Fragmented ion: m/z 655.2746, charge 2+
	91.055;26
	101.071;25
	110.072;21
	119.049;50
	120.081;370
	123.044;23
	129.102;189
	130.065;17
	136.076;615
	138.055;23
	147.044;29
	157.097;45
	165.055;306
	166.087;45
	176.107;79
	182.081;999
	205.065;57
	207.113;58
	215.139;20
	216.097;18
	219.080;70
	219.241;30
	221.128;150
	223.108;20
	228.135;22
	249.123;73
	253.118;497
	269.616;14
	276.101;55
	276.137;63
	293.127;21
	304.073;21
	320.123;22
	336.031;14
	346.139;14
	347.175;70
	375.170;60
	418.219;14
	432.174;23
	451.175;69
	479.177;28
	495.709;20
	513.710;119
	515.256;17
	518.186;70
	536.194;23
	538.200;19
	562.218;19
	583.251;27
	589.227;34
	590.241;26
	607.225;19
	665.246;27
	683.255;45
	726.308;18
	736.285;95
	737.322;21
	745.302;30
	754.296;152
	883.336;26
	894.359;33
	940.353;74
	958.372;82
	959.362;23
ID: FTDDGFAM[Oxidation]GVAY (prob. 99%)
Modified residues: oxidation on M8
Chemical formula: C59H80N12O20S
Theoretical neutral mass: 1308.5333 Da
Intensity explained: 73%
Protein: WASH complex subunit 4 (WASHC4, Q2M389)
Residues the ladder does not order: F1-T2, M8-G9
Ions assigned: {"120.081": "immonium F", "129.102": "int GV-CO", "136.076": "immonium Y", "157.097": "int GV", "182.081": "y1", "205.065": "int M[Oxidation]G", "219.080": "int AM[Oxidation]", "221.128": "a2", "228.135": "int GVA", "249.123": "b2", "253.118": "y2", "276.101": "int AM[Oxidation]G", "320.123": "int DGF", "346.139": "b3-H2O", "375.170": "int AM[Oxidation]GV", "479.177": "b4", "518.186": "b5-H2O", "536.194": "b5", "665.246": "b6-H2O", "683.255": "b6", "726.308": "a7", "736.285": "b7-H2O", "754.296": "b7", "883.336": "b8-H2O", "894.359": "b9-CH4SO", "940.353": "b9-H2O", "958.372": "b9"}

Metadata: The sample originates from Homo sapiens. Sample details: extract: MHC class I immunoprecipitated peptides. Keep in mind that nobody digested this sample with a protease before measuring it. The peptides were measured on orbitrap.